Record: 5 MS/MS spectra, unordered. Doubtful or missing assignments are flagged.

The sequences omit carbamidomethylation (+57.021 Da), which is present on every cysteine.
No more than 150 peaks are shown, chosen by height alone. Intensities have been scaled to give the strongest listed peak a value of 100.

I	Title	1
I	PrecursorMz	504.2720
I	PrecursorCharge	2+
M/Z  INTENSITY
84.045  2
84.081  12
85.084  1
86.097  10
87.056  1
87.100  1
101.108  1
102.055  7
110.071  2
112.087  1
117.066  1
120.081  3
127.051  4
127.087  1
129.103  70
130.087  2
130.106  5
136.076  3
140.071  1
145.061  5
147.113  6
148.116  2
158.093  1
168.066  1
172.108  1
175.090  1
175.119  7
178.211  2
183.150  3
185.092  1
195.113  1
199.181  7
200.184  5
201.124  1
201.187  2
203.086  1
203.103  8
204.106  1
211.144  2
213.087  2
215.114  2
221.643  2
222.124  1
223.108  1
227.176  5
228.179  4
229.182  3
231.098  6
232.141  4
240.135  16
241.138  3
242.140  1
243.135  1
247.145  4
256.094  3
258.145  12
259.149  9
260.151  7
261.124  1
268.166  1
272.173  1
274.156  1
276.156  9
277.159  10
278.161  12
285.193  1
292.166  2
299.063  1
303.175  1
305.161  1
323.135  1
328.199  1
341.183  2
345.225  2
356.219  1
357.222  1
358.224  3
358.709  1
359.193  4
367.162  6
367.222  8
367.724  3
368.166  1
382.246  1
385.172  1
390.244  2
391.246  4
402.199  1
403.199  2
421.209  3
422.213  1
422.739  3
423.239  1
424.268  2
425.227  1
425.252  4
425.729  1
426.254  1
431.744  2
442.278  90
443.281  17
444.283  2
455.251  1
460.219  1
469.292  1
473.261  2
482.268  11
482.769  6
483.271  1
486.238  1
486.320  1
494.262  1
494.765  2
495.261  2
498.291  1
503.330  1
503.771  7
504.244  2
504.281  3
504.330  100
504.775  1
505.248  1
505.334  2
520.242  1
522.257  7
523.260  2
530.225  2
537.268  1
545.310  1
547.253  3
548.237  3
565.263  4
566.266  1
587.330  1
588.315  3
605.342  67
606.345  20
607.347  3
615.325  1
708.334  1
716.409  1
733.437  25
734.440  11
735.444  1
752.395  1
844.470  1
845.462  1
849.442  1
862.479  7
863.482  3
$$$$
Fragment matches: y1 = 175.119, y2 = 232.141, y3 = 345.225, y4 = 442.278, y4^2 = 221.643, y5 = 605.342, y5^2 = 303.175, y6 = 733.437, y6^2 = 367.222, y7 = 862.479, y7^2 = 431.744, y1-NH3 = 158.093, y2-NH3 = 215.114, y3-NH3 = 328.199, y4-H2O = 424.268, y4-NH3 = 425.252, y5-NH3 = 588.315, y6-NH3 = 716.409, y6-NH3^2 = 358.709, y7-H2O = 844.470, y7-NH3 = 845.462, y7-H2O^2 = 422.739, precursor-H2O^2 = 494.262, internal-PI-CO = 183.150, internal-PI = 211.144, internal-EK-H2O = 240.135, internal-EK = 258.145, internal-YP = 261.124, internal-PIG = 268.166, internal-KY = 292.166, internal-EKY-H2O = 403.199, internal-EKY = 421.209, E-H2O immonium = 84.045, K-NH3 immonium = 84.081, L/I immonium = 86.097, K immonium = 101.108, E immonium = 102.055, R-NH3 immonium = 112.087, Y immonium = 136.076, K-NH3 immonium isotope = 85.084, L/I immonium isotope = 87.100, internal-EK-H2O isotope = 241.138, internal-EK-H2O 2nd isotope = 242.140, y6^2 isotope = 367.724, internal-EKY isotope = 422.213, y7-H2O^2 isotope = 423.239, y4-NH3 isotope = 426.254, y4 isotope = 443.281, y4 2nd isotope = 444.283, precursor-H2O^2 isotope = 494.765, precursor-H2O^2 2nd isotope = 495.261, y5 isotope = 606.345, y5 2nd isotope = 607.347, y6 isotope = 734.440, y6 2nd isotope = 735.444, y7 isotope = 863.482
Assignment: (ac)-TEKYPIGR at M+2
Assignment confidence: 0.90
Modified residues: acetylation on the N-terminus | Chemical formula: C45H72N12O14 | Monoisotopic mass: 1004.5291 Da | Matched intensity: 48%

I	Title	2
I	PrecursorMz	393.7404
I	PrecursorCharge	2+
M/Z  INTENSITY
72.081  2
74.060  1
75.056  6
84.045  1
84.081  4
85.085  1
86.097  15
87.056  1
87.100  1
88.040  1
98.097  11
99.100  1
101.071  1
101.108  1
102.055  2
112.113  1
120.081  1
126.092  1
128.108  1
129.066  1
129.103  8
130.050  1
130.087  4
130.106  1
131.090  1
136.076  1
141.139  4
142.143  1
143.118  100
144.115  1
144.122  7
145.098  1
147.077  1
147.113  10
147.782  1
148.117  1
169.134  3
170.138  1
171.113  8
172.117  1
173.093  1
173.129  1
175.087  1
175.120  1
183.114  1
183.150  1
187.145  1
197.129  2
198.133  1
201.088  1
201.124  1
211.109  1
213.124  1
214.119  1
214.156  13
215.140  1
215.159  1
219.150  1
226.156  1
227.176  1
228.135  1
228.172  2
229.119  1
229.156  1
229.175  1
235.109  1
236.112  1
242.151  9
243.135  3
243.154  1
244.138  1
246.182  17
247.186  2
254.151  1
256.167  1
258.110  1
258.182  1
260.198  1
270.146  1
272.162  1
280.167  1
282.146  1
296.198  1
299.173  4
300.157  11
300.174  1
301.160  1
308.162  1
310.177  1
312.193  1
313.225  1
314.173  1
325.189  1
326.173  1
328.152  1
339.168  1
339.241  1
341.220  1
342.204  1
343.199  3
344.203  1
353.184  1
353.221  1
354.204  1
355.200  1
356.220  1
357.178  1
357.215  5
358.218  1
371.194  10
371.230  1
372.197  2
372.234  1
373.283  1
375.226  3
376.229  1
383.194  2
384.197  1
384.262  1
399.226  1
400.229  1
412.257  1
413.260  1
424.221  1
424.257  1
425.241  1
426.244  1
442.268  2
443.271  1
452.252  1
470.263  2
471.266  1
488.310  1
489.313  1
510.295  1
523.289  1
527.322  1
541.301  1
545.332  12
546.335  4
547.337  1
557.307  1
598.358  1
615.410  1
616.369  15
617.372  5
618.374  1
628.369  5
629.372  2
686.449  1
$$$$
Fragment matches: y1 = 147.113, y2 = 260.198, y3 = 375.226, y4 = 488.310, y5 = 545.332, y6 = 616.369, b1 = 171.113, b2 = 242.151, b3 = 299.173, b4 = 412.257, y1-H2O = 129.103, y1-NH3 = 130.087, y3-H2O = 357.215, b3-NH3 = 282.146, a1 = 143.118, a2 = 214.156, a4 = 384.262, internal-AG-CO = 101.071, internal-AG = 129.066, internal-LN(deam)-CO = 201.124, internal-LN(deam) = 229.119, internal-LN(deam)I = 342.204, internal-AGLN(deam) = 357.178, internal-GLN(deam)I = 399.226, K-NH3 immonium = 84.081, L/I immonium = 86.097, K immonium = 101.108, K-NH3 immonium isotope = 85.085, L/I immonium isotope = 87.100, y1-H2O isotope = 130.106, y1-NH3 isotope = 131.090, a1 isotope = 144.122, y1 isotope = 148.117, b1 isotope = 172.117, a2 isotope = 215.159, b2 isotope = 243.154, b3 isotope = 300.174, y3-H2O isotope = 358.218, y3 isotope = 376.229, internal-GLN(deam)I isotope = 400.229, b4 isotope = 413.260, y4 isotope = 489.313, y5 isotope = 546.335, y5 2nd isotope = 547.337, y6 isotope = 617.372, y6 2nd isotope = 618.374
Assignment: (ac)-KAGLN(deam)IK
Assignment confidence: 0.99
Modified residues: acetylation on the N-terminus and deamidation on N5 | Chemical formula: C35H63N9O11 | Monoisotopic mass: 785.4647 Da | Error: +2.0 ppm | Matched intensity: 66%

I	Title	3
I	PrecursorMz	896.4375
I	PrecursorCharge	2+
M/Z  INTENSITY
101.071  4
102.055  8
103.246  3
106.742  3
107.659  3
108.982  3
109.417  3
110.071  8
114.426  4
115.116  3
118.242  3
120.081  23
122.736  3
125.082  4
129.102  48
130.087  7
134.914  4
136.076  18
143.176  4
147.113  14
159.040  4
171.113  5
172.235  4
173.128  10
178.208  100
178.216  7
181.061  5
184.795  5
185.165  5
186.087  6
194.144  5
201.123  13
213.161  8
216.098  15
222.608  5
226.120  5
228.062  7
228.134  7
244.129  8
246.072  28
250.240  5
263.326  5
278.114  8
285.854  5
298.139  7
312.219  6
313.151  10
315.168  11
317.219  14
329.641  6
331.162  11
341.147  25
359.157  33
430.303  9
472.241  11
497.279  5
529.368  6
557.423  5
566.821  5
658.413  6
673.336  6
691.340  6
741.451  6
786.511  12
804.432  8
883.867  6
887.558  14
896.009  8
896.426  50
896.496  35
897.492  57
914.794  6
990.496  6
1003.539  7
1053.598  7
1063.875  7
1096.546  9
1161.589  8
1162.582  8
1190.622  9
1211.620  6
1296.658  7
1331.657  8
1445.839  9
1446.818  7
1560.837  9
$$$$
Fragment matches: no assignments
Assignment: unknown

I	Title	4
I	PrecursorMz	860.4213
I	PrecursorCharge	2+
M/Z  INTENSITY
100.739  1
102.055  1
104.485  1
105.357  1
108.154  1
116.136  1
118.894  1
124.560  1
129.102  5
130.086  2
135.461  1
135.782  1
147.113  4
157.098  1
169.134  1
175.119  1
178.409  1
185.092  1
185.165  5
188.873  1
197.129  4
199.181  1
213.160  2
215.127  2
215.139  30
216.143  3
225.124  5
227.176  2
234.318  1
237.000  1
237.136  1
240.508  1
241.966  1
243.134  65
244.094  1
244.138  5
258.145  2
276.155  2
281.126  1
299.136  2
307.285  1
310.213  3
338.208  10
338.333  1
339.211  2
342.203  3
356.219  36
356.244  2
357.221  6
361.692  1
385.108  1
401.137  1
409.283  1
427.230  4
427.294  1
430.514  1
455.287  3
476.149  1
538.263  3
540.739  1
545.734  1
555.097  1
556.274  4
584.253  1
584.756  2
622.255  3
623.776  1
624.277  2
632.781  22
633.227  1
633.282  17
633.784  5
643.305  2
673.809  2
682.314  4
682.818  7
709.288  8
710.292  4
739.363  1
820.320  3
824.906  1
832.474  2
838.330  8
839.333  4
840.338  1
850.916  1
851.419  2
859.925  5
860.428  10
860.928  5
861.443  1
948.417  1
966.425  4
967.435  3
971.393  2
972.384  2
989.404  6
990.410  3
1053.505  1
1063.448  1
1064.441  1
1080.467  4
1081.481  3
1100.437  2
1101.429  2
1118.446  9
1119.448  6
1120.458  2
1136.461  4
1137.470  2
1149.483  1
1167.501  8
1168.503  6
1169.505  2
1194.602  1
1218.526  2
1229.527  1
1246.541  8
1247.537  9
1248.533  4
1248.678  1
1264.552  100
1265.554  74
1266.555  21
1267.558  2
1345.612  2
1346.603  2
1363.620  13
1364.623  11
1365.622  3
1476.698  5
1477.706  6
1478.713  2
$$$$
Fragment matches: no assignments
Assignment: unidentified

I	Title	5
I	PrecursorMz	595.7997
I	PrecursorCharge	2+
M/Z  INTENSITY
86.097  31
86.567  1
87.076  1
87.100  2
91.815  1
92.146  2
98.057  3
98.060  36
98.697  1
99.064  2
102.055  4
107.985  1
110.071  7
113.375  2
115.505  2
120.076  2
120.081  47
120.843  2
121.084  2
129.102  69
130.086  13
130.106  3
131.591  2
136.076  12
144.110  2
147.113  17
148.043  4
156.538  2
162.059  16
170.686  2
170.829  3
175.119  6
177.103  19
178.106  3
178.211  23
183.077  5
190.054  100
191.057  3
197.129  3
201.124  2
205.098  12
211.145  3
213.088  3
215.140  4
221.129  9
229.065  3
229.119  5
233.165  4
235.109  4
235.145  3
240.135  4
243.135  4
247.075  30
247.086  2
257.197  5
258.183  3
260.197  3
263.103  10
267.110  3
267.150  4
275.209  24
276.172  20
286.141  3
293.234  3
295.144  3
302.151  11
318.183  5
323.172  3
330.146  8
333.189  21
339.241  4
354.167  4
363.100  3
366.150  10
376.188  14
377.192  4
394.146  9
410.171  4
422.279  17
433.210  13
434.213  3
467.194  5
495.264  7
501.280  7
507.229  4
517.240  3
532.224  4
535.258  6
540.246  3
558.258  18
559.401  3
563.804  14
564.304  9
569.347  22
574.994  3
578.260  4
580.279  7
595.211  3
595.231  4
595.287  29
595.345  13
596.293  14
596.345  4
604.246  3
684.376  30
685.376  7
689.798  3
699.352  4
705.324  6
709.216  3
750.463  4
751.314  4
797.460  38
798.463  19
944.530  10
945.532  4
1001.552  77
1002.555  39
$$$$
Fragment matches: y1 = 147.113, y2 = 275.209, y3 = 422.279, y4 = 569.347, y5 = 684.376, y6 = 797.460, y7 = 944.530, y8 = 1001.552, y8^2 = 501.280, b1 = 190.054, b2 = 247.075, b3 = 394.146, b4 = 507.229, y1-H2O = 129.102, y1-NH3 = 130.086, y2-H2O = 257.197, y2-NH3 = 258.183, b2-CH4SO = 183.077, b2-H2O = 229.065, b3-CH4SO = 330.146, b5-CH4SO = 558.258, b5-H2O = 604.246, b6-CH4SO = 705.324, b6-H2O = 751.314, a1 = 162.059, a3 = 366.150, precursor-CH4SO^2 = 563.804, internal-GF-CO = 177.103, internal-LD-CO = 201.124, internal-GF = 205.098, internal-LD = 229.119, internal-DF-CO = 235.109, internal-DF = 263.103, internal-FF-CO = 267.150, internal-FK = 276.172, internal-FF = 295.144, internal-GFL = 318.183, internal-FLD = 376.188, internal-DFF = 410.171, internal-GFLD = 433.210, L/I immonium = 86.097, F immonium = 120.081, L/I immonium isotope = 87.100, F immonium isotope = 121.084, y1-H2O isotope = 130.106, internal-GF-CO isotope = 178.106, b1 isotope = 191.057, internal-FLD isotope = 377.192, internal-GFLD isotope = 434.213, precursor-CH4SO^2 isotope = 564.304, y5 isotope = 685.376, y6 isotope = 798.463, y7 isotope = 945.532, y8 isotope = 1002.555
Assignment: (ac)-M(ox)GFLDFFKK
Assignment confidence: 0.99
Modified residues: acetylation on the N-terminus and oxidation on M1 | Chemical formula: C58H83N11O14S | Monoisotopic mass: 1189.5842 Da | Error: +0.6 ppm | Matched intensity: 71%

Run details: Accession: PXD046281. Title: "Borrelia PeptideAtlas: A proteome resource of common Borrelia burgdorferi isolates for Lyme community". The sample was prepared from Borreliella burgdorferi. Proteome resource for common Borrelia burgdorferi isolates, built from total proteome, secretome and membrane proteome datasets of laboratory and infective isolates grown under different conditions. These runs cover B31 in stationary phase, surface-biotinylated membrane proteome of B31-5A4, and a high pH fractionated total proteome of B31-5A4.